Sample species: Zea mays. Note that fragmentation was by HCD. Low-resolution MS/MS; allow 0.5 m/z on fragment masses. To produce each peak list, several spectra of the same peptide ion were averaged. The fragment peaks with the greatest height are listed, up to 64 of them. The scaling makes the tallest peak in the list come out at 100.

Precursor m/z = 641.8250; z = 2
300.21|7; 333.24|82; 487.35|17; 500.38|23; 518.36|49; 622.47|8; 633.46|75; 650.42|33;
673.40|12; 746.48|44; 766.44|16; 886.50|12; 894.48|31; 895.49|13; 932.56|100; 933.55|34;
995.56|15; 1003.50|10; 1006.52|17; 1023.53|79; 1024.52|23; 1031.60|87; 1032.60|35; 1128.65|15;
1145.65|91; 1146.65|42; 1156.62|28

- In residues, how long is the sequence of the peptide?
  10 residues in total.

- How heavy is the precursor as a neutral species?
  Computed: 1281.635 Da. Method: (m/z − 1.00728) × 2.

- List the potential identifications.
  HNVWLDEELK (confidence 0.99)

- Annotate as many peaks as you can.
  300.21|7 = unknown; 333.24|82 = b3-H2O; 487.35|17 = unknown; 500.38|23 = y4-H2O; 518.36|49 = y4; 622.47|8 = a5; 633.46|75 = unknown; 650.42|33 = b5;
673.40|12 = unknown; 746.48|44 = y6; 766.44|16 = unknown; 886.50|12 = unknown; 894.48|31 = b7; 895.49|13 = b7 iso1; 932.56|100 = y7; 933.55|34 = y7 iso1;
995.56|15 = a8; 1003.50|10 = unknown; 1006.52|17 = b8-NH3; 1023.53|79 = b8; 1024.52|23 = b8 iso1; 1031.60|87 = y8; 1032.60|35 = y8 iso1; 1128.65|15 = y9-NH3;
1145.65|91 = y9; 1146.65|42 = y9 iso1; 1156.62|28 = unknown

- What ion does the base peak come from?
  The ion y7 accounts for m/z 932.56: the last 7 residues (WLDEELK), charge 1+.

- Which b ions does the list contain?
  b5, b7 and b8.

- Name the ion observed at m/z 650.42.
  What appears at m/z 650.42 is b5, namely the first 5 residues (HNVWL), charge 1+.